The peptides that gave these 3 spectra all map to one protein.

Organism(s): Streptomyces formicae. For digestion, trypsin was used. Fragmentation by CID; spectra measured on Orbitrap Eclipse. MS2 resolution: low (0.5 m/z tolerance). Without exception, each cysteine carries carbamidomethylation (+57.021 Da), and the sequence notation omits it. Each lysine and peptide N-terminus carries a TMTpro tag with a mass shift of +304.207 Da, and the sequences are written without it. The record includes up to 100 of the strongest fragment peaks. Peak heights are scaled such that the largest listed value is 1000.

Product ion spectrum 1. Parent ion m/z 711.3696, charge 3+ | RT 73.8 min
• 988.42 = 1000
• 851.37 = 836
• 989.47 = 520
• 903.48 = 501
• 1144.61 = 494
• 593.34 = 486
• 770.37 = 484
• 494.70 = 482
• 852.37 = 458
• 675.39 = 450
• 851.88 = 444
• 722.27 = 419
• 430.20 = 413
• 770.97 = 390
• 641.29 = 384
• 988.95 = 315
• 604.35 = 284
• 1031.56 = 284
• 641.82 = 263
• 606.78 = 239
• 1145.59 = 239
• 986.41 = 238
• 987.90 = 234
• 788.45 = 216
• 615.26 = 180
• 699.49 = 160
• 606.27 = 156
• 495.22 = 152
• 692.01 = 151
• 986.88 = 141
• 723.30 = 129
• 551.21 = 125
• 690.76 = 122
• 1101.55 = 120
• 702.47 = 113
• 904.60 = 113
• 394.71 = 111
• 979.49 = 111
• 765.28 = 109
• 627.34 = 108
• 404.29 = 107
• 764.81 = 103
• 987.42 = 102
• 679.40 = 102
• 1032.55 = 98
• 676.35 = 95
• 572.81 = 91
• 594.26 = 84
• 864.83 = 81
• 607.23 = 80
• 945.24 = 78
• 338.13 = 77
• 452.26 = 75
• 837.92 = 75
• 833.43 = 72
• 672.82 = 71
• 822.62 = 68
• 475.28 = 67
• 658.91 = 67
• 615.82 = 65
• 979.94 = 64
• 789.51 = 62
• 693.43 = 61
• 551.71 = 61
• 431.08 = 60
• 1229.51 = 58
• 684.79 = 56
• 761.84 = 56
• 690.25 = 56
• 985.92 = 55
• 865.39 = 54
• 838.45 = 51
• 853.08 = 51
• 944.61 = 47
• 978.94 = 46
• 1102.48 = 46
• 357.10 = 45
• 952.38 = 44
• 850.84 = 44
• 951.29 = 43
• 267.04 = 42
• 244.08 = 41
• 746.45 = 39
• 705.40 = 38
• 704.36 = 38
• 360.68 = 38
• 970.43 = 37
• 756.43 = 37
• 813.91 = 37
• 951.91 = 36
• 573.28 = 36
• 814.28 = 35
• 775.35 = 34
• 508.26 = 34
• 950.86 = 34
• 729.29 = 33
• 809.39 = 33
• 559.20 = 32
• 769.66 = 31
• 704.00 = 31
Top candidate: VAEALDQLHEEYPTGR, very strong, 99%
Marked peaks:
m/z 430.20: y4
m/z 593.34: y5
m/z 722.27: y6
m/z 851.37: y7
m/z 988.42: y8
m/z 494.70: y8(2+)
m/z 1101.55: y9
m/z 551.21: y9(2+)
m/z 1229.51: y10
m/z 615.26: y10(2+)
m/z 672.82: y11(2+)
m/z 729.29: y12(2+)
m/z 765.28: y13(2+)
m/z 864.83: y15(2+)
m/z 404.29: b1
m/z 475.28: b2
m/z 604.35: b3
m/z 675.39: b4
m/z 788.45: b5
m/z 394.71: b5(2+)
m/z 903.48: b6
m/z 1031.56: b7
m/z 1144.61: b8
m/z 572.81: b8(2+)
m/z 641.29: b9(2+)
m/z 770.37: b11(2+)
m/z 851.88: b12(2+)
m/z 979.49: b15(2+)
m/z 704.36: y6-18
m/z 833.43: y7-18
m/z 606.27: y10-18(2+)
m/z 431.08: y4 13C
m/z 594.26: y5 13C
m/z 676.35: b4 13C
m/z 723.30: y6 13C
m/z 789.51: b5 13C
m/z 904.60: b6 13C
m/z 1032.55: b7 13C
m/z 1102.48: y9 13C
m/z 1145.59: b8 13C

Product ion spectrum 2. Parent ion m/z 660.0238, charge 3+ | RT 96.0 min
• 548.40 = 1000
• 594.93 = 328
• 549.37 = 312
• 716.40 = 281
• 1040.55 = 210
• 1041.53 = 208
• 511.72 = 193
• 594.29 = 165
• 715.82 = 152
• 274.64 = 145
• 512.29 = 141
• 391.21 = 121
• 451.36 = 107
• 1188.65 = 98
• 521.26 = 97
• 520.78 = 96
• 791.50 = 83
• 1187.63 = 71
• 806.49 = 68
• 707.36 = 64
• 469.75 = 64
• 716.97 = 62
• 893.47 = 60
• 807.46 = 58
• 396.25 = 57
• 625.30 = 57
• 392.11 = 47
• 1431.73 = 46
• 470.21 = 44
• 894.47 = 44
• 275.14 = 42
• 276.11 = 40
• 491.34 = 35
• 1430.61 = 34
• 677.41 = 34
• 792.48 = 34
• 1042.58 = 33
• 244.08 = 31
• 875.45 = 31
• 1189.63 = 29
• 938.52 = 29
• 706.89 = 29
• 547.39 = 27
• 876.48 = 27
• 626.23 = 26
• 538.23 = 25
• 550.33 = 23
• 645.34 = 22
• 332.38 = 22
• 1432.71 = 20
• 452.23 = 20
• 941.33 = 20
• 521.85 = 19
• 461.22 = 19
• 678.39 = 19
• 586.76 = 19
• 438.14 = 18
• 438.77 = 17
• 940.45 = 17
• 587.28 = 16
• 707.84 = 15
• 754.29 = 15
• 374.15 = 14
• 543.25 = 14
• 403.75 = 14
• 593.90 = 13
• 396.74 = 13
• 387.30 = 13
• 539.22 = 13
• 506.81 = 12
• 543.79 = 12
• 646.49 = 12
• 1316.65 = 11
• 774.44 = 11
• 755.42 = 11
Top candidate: SVWESFFQDPK, very strong, 99%
Marked peaks:
m/z 451.36: y1
m/z 548.40: y2
m/z 274.64: y2(2+)
m/z 332.38: y3(2+)
m/z 791.50: y4
m/z 396.25: y4(2+)
m/z 938.52: y5
m/z 469.75: y5(2+)
m/z 491.34: b2
m/z 677.41: b3
m/z 806.49: b4
m/z 893.47: b5
m/z 1040.55: b6
m/z 521.26: b6(2+)
m/z 1187.63: b7
m/z 594.29: b7(2+)
m/z 1430.61: b9
m/z 715.82: b9(2+)
m/z 645.34: y3-18
m/z 875.45: b5-18
m/z 511.72: b6-18(2+)
m/z 706.89: b9-18(2+)
m/z 452.23: y1 13C
m/z 549.37: y2 13C
m/z 646.49: y3-18 13C
m/z 678.39: b3 13C
m/z 792.48: y4 13C
m/z 894.47: b5 13C

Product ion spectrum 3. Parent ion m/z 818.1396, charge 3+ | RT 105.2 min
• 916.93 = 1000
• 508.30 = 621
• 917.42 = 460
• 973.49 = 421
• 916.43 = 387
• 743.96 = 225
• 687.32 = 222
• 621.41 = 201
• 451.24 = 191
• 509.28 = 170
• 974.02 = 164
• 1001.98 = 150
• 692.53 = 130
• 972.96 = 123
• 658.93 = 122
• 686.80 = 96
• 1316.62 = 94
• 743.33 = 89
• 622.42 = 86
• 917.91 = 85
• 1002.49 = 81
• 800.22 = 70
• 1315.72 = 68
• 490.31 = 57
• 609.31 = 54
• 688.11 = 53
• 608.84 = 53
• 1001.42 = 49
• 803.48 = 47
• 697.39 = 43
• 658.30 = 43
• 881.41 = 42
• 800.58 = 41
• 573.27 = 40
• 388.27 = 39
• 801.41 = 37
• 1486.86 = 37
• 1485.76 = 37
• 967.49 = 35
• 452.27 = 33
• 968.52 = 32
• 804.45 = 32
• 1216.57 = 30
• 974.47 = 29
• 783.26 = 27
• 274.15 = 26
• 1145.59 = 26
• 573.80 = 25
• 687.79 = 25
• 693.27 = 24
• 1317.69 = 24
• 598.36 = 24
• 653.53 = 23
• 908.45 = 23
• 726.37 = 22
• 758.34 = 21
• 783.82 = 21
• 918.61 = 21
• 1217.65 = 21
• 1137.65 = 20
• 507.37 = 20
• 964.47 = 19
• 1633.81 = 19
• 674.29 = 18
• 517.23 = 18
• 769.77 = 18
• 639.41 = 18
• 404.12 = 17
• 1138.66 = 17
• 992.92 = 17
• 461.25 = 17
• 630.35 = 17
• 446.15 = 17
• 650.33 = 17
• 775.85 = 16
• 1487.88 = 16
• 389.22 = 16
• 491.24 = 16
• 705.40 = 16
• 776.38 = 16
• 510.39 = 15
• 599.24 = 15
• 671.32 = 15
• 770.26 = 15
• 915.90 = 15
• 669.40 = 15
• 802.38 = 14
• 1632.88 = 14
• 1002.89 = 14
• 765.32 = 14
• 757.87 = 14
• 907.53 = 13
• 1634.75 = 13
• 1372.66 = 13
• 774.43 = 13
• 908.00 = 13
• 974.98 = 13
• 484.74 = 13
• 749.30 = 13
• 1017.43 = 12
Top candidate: VGEQGLQEAVGLFQALGK, very strong, 99%
Marked peaks:
m/z 451.24: y1
m/z 508.30: y2
m/z 621.41: y3
m/z 692.53: y4
m/z 967.49: y6
m/z 1137.65: y8
m/z 1145.59: b8
m/z 1216.57: b9
m/z 608.84: b9(2+)
m/z 1315.72: b10
m/z 658.30: b10(2+)
m/z 687.32: b11(2+)
m/z 1485.76: b12
m/z 743.33: b12(2+)
m/z 1632.88: b13
m/z 916.93: b15(2+)
m/z 973.49: b16(2+)
m/z 1001.98: b17(2+)
m/z 490.31: y2-18
m/z 803.48: y5-17
m/z 758.34: b5-17
m/z 452.27: y1 13C
m/z 491.24: y2-18 13C
m/z 509.28: y2 13C
m/z 622.42: y3 13C
m/z 804.45: y5-17 13C
m/z 1138.66: y8 13C
m/z 1217.65: b9 13C
m/z 1486.86: b12 13C

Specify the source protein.
3-hydroxyacyl-CoA dehydrogenase PaaC (KY5_4117, A0A291QCF9).

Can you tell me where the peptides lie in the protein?
SVWESFFQDPK (250-260), VGEQGLQEAVGLFQALGK (390-407), VAEALDQLHEEYPTGR (471-486).

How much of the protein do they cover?
The peptides include 45 of the 503 residues of the protein (9%).